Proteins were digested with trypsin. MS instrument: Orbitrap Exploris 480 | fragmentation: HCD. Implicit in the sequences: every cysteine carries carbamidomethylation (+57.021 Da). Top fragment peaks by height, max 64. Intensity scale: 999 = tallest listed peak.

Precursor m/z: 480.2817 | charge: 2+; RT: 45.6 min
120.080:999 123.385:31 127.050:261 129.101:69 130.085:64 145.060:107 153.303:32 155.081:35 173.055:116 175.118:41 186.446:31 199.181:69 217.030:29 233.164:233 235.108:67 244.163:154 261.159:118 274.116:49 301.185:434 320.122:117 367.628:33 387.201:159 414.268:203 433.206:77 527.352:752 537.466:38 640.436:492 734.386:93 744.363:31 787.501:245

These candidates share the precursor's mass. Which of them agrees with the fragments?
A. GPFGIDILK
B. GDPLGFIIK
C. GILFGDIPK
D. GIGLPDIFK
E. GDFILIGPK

Candidate E: GDFILIGPK.

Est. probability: 99%
Peak identities:
ion	m/z
y2 +PK	244.163
y3 +G	301.185
y4 +I	414.268
y5 +L	527.352
y6 +I	640.436
y7 +F	787.501
b2 +GD	173.055
b3 +F	320.122
b4 +I	433.206
y1-18	129.101
y1-17	130.085
a2	145.060
int. GP	155.081
int. FI-28	233.164
int. FI	261.159
immonium F	120.080